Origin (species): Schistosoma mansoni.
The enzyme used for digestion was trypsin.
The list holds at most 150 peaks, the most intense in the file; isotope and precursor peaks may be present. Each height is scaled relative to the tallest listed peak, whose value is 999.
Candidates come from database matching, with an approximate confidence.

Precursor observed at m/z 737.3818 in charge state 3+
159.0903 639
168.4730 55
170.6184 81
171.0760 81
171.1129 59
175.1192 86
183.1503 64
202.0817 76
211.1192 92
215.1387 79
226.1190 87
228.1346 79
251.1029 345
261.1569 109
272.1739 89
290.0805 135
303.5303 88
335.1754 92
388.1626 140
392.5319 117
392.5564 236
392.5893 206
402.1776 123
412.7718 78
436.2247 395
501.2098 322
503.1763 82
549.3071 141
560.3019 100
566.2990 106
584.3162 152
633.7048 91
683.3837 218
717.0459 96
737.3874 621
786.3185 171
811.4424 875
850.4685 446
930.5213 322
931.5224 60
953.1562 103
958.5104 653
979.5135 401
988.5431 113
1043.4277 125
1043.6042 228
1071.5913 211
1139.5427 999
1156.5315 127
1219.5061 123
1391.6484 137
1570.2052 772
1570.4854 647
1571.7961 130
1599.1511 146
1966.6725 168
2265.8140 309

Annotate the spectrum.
{"335.1754": "y3", "436.2247": "y4", "549.3071": "y5", "850.4685": "y8", "979.5135": "y9", "1139.5427": "y10", "584.3162": "b6", "683.3837": "b7", "811.4424": "b8", "958.5104": "b9", "1071.5913": "b10", "211.1192": "b2-17", "566.2990": "b6-18", "930.5213": "a9", "1043.6042": "a10", "737.3874": "prec^3+", "931.5224": "a9 isotope"}

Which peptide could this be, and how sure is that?
1) ARPGTTVQFLC[Carbamidomethyl]ELSTITGMK (very strong, 99%)

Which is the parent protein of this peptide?
Basement membrane-specific heparan sulfate proteoglycan core protein (A0A5K4F322), residues 628 to 647; the same sequence is also encoded elsewhere (other genes: 1).